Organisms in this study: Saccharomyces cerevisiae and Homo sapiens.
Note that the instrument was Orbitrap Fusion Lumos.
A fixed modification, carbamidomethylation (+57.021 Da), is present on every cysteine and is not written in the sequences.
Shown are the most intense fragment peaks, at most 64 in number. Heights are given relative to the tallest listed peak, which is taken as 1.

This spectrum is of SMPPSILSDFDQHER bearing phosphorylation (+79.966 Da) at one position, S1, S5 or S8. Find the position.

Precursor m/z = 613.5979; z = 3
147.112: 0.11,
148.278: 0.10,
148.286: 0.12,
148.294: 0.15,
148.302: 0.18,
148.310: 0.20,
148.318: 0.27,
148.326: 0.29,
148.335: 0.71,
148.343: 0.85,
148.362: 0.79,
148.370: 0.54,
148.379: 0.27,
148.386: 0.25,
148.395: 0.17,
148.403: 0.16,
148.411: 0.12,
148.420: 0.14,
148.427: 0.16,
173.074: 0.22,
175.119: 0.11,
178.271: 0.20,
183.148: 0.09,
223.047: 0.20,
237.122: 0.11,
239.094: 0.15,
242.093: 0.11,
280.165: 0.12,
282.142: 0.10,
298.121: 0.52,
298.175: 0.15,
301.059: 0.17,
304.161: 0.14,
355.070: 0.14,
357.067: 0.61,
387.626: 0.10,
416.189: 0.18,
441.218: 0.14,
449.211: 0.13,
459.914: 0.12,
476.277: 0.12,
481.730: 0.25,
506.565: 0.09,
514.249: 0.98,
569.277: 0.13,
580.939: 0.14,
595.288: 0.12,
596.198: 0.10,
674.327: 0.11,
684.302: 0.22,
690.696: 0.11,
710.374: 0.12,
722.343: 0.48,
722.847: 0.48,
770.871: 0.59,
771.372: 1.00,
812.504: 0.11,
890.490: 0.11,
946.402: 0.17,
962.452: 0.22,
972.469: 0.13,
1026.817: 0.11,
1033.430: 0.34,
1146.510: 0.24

The ion evidence from y12 2+ at 722.343 and y13 2+ at 770.871 matches a modified S1 and not a modification on S5. The modification must be on S1, not on S8, to fit y12 2+ at 722.343, y13 2+ at 770.871 and y8 at 1033.430. It is on S1, making the peptide S[Phospho]MPPSILSDFDQHER.

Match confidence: 99%
Labelled peaks: 175.12 [y1], 280.17 [internal PSI-H2O], 282.14 [internal PPS], 298.12 [b3-H3PO4], 298.18 [internal PSI], 304.16 [y2], 416.19 [y6 2+], 441.22 [y3], 514.25 [y13 3+], 569.28 [y4], 580.94 [prec-H3PO4 3+], 595.29 [b6-H3PO4], 684.30 [y5], 722.34 [y12 2+], 722.85 [y12 2+ iso1], 770.87 [y13 2+], 771.37 [y13 2+ iso1], 946.40 [y7], 1033.43 [y8], 1146.51 [y9]